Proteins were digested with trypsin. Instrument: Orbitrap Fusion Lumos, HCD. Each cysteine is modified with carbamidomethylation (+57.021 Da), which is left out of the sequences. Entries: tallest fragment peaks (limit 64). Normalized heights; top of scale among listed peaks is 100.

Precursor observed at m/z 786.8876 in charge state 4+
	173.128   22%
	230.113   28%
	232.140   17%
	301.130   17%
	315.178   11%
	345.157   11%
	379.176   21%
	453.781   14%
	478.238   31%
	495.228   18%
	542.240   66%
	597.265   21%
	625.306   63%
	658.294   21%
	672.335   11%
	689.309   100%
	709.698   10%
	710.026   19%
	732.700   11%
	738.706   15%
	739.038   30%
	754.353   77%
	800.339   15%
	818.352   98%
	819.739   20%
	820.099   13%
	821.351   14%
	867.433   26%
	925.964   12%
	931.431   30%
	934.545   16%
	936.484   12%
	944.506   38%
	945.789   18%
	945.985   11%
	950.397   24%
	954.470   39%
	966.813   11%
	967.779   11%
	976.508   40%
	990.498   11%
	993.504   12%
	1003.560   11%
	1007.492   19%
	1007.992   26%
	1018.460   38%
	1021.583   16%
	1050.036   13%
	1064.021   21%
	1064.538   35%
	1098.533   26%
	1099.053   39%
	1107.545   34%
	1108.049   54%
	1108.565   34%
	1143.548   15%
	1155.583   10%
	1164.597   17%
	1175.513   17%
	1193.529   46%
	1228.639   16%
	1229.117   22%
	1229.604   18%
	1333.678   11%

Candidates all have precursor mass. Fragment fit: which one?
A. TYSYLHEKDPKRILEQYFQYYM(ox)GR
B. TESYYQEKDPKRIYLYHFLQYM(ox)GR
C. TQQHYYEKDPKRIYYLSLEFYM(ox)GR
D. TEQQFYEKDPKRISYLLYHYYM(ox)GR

C
Series b and y, matched ions: 3 for A, 6 for B, 22 for C and 3 for D.

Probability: 99%
Peak identities:
ion	m/z
y2	232.140
y3	379.176
y4	542.240
y5	689.309
y5(2+)	345.157
y6	818.352
y7	931.431
y8	1018.460
y15(2+)	976.508
b2	230.113
b4	495.228
b5	658.294
b6	821.351
b7	950.397
b9	1193.529
b9(2+)	597.265
b14(2+)	925.964
b15(2+)	1007.492
b16(2+)	1064.021
b16(3+)	709.698
b17(2+)	1107.545
b17(3+)	738.706
y3-64	315.178
y4-64	478.238
y5-64	625.306
y6-64	754.353
y6-18	800.339
y7-64	867.433
y8-64	954.470
y15-64(2+)	944.506
b9-18	1175.513
b17-18(2+)	1098.533
b17-17(2+)	1099.053
b18-17(2+)	1155.583
internal HY	301.130
b16(3+) 13C	710.026
b17(3+) 13C	739.038
b15(2+) 13C	1007.992
b17(2+) 13C	1108.049